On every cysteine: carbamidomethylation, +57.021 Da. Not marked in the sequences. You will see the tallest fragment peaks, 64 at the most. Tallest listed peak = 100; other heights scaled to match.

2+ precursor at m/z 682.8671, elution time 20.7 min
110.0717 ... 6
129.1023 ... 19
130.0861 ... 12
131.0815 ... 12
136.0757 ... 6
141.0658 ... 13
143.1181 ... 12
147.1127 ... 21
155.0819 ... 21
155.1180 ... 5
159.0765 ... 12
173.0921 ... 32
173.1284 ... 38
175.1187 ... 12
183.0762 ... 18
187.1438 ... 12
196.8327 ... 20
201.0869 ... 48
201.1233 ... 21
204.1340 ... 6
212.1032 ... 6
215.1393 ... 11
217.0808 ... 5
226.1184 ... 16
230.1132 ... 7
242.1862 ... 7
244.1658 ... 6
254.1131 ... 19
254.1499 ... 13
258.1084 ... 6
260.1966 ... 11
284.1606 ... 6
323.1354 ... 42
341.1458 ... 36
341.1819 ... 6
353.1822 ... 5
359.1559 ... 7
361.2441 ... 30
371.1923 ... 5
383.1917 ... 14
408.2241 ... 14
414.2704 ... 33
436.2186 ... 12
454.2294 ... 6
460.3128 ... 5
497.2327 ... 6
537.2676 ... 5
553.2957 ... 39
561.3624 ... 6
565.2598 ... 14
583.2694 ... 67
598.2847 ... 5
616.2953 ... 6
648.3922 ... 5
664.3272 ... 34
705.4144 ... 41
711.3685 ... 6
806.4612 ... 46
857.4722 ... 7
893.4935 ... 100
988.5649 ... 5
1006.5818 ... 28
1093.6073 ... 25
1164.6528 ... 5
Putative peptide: EAASLSTGSTVTIK
Posterior probability: 99%
Close rivals: nothing close
Modified residues: none; Mass error: +0.1 ppm; Species: Homo sapiens
Peak assignments: 893.4935 -> y_9; 201.0869 -> b_2; 806.4612 -> y_8; 705.4144 -> y_7; 173.1284 -> internal SL-CO; 341.1458 -> b_4-H2O; 173.0921 -> a_2; 361.2441 -> y_3; 1006.5818 -> y_10; 1093.6073 -> y_11; 147.1127 -> y_1; 201.1233 -> internal SL; 129.1023 -> y_1-H2O; 254.1131 -> b_3-H2O; 183.0762 -> b_2-H2O; 141.0658 -> internal AS-H2O; 159.0765 -> internal AS; 187.1438 -> internal TI-CO; 131.0815 -> internal AS-CO; 130.0861 -> y_1-NH3; 215.1393 -> internal TI; 260.1966 -> y_2; 242.1862 -> y_2-H2O; 359.1559 -> b_4; 230.1132 -> internal AAS; 454.2294 -> b_5-H2O; 561.3624 -> y_5; 212.1032 -> internal AAS-H2O; 648.3922 -> y_6; 1164.6528 -> y_12; 460.3128 -> y_4; 988.5649 -> y_10-H2O

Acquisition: Derived from Homo sapiens. Experimental condition: material: sputum. Proteins were digested with trypsin. The mass spectrometer was Q Exactive HF.